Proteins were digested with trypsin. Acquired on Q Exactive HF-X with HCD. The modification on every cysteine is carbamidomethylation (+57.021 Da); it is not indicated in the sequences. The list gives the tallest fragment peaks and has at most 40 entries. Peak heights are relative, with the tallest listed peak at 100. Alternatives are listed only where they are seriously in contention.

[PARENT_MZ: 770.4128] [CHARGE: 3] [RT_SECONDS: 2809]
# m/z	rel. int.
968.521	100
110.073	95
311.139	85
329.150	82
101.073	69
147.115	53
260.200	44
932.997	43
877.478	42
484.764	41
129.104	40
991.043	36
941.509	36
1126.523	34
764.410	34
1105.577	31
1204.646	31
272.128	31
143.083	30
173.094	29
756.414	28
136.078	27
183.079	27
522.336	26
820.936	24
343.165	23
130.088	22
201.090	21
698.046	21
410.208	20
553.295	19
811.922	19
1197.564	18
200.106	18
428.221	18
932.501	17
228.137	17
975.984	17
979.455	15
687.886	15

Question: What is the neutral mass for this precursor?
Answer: Multiplying (m/z − 1.00728) by 3 gives a neutral mass of 2308.217 Da.

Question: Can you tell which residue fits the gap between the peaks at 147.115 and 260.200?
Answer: Observed difference: 113.085. Matching residue: leucine or isoleucine (L/I). Residue mass: 113.084.

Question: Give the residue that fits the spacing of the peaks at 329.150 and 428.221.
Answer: A difference of 99.071 is observed; it matches valine (V), residue mass 99.068.

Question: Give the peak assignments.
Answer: 968.521 y8 | 110.073 imm H | 311.139 b3-H2O | 329.150 b3 | 101.073 imm Q | 147.115 y1 | 260.200 y2 | 932.997 y16-NH3++ | 877.478 y15++ | 484.764 y8++ | 129.104 y1-H2O | 991.043 y17++ | 941.509 y16++ | 764.410 precursor-H2O+++ | 1105.577 b10 | 1204.646 b11 | 173.094 a2 | 756.414 y13++ | 136.078 imm Y | 183.079 b2-H2O | 522.336 y4 | 820.936 y14++ | 130.088 y1-NH3 | 201.090 b2 | 410.208 b4-H2O | 553.295 b10++ | 200.106 int(AQ) | 428.221 b4 | 932.501 y16-H2O++ | 228.137 int(QV) | 975.984 b17++ | 687.886 y12++

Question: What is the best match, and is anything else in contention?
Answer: EAQVQIEHGLVHPAYDYVLK
Confidence: 99%